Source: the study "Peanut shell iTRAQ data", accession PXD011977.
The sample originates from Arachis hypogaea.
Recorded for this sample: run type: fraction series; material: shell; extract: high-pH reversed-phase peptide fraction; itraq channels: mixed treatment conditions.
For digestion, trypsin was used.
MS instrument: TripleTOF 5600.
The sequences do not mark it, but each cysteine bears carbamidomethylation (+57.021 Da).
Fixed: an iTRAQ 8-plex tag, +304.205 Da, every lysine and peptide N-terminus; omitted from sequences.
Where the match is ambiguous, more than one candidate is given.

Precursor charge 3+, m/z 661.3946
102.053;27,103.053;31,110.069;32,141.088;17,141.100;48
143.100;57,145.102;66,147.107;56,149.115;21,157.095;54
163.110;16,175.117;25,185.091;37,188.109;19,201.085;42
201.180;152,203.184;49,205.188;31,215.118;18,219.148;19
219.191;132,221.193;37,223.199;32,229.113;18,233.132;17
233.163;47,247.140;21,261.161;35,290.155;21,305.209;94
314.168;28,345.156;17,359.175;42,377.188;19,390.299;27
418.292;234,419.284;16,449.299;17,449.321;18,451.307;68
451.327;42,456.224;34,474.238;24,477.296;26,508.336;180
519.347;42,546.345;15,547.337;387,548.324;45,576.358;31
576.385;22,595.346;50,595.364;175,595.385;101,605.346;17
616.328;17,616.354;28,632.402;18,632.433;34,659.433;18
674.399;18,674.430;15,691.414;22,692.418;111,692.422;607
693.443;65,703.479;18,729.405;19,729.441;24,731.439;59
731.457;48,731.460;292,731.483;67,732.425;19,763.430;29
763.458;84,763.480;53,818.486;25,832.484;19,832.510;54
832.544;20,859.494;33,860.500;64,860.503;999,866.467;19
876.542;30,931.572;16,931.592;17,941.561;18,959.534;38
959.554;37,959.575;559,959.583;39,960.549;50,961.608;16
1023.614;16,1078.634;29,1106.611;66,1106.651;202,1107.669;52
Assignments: y1 451.327, y2 508.336, y3 595.364, y4 692.422, y5 763.458, y6 876.542, y7 1023.614, b1 418.292, b2 547.337, b4 731.460, b5 860.503, b6 959.575, b7 1106.651, b6-H2O 941.561, a1 390.299, a2 519.347, a3 632.433, a5 832.510, a6 931.572, a7 1078.634, internal-PS-CO 157.095, internal-PS 185.091, internal-AE 201.085, internal-FL-CO 233.163, internal-FL 261.161, internal-ELA 314.168, imm(E) 102.053, intact tag 305.209
Candidate: LELAEVFLAPSGK [99%]
Modifications: only the fixed ones
Precursor error: -4.5 ppm
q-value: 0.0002
From protein: Proteasome subunit alpha type (Ahy_B04g071125, A0A444ZK37)
Order taken from the database: L3-A4